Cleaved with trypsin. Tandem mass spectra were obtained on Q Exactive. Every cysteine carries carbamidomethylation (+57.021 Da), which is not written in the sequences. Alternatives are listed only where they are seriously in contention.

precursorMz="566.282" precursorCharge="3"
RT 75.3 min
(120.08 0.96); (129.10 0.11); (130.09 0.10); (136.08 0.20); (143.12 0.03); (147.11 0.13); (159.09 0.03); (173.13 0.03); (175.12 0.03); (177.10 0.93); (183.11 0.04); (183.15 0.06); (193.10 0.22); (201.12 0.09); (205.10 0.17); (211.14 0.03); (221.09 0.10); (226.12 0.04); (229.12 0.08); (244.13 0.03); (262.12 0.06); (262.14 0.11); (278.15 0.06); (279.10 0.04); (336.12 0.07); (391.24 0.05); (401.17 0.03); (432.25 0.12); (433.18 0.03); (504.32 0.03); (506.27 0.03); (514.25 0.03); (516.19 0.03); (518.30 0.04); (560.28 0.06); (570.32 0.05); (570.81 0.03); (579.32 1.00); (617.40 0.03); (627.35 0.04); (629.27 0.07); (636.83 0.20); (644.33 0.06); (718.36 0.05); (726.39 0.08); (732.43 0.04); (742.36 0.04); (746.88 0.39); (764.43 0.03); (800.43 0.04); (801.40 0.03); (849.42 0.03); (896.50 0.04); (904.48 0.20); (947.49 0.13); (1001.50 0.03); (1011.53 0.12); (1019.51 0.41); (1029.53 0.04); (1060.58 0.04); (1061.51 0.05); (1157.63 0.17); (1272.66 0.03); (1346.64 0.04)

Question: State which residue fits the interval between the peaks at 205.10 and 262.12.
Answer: The interval measures 57.02 and matches glycine (G), residue mass 57.02.

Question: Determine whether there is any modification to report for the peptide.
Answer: The answer is no.

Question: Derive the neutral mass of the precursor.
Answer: The expression (m/z − 1.00728) × 3 evaluates to 1695.824 Da.

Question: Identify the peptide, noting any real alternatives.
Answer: GFGYDPIFRPDGLDK
Probability correct: 99%
Alternatives: -

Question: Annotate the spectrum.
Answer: y1 (147.11) | y2 (262.14) | y4 (432.25) | y6 (644.33) | y7 (800.43) | y8 (947.49) | y9 (1060.58) | y10 (1157.63) | y10 2+ (579.32) | y11 (1272.66) | y11 2+ (636.83) | y13 2+ (746.88) | b2 (205.10) | b3 (262.12) | y1-H2O (129.10) | y1-NH3 (130.09) | y2-H2O (244.13) | y10-H2O 2+ (570.32) | y10-NH3 2+ (570.81) | a2 (177.10) | parent-H2O 3+ (560.28) | internal PI-CO (183.15) | internal GY-CO (193.10) | internal PI (211.14) | internal GY (221.09) | internal YD (279.10) | internal GYD (336.12) | internal GYDP (433.18) | internal PIFRPD (726.39) | immonium F (120.08) | immonium Y (136.08)
Likely co-fragmented peptide: IDGDDLLIMK/2 at m/z 566.80, with b2 (229.12) | y2 (278.15) | y3 (391.24) | b4 (401.17) | y4 (504.32) | b5 (516.19) | y5 (617.40) | y6 (732.43) | b7 (742.36) | y8 (904.48) | y9 (1019.51)